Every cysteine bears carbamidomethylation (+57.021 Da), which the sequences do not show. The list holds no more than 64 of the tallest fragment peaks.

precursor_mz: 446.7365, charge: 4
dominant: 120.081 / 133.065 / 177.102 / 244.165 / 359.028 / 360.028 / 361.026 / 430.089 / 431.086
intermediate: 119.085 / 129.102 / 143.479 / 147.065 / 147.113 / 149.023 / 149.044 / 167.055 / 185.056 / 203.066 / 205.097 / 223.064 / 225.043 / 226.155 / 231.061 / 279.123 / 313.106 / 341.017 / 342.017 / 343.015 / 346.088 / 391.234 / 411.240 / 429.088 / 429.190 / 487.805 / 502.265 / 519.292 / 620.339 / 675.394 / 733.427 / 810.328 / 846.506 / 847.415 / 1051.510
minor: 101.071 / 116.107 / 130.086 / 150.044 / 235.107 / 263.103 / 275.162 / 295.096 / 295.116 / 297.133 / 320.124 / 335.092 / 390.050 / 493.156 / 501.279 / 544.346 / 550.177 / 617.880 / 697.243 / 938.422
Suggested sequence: GFDDDFIKLLTQFPK
Confidence: 0.99
Could also be: none
Mods: none
Formula: C85H126N18O24
Precursor error: -1.3 ppm
Explained intensity: 35%
Taxon: Caenorhabditis elegans
Measured neutral mass: 1782.917 Da
Residues whose order the peaks leave open: G1-F2
Identified fragments:
101.07 → Imm-Q
120.08 → Imm-F
129.10 → y1-H2O
130.09 → y1-NH3
147.11 → y1
177.10 → a2
205.10 → b2
226.16 → y2-H2O
244.17 → y2
320.12 → b3
346.09 → internal DDD
391.23 → y3
487.81 → y8^2
493.16 → internal FDDD
501.28 → y4-H2O
502.27 → y4-NH3
519.29 → y4
544.35 → y9^2
550.18 → b5
617.88 → y10^2
620.34 → y5
675.39 → y11^2
697.24 → b6
733.43 → y6
810.33 → b7
846.51 → y7
938.42 → b8
1051.51 → b9

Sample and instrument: Sampled organism(s): Caenorhabditis elegans. Experimental condition: treatment: BS3 cross-linking; dose: 0.5 mM BS3; extract: in-gel trypsin digest of cross-linked bands. Proteolytic enzyme: trypsin. Data were collected on Orbitrap Ascend.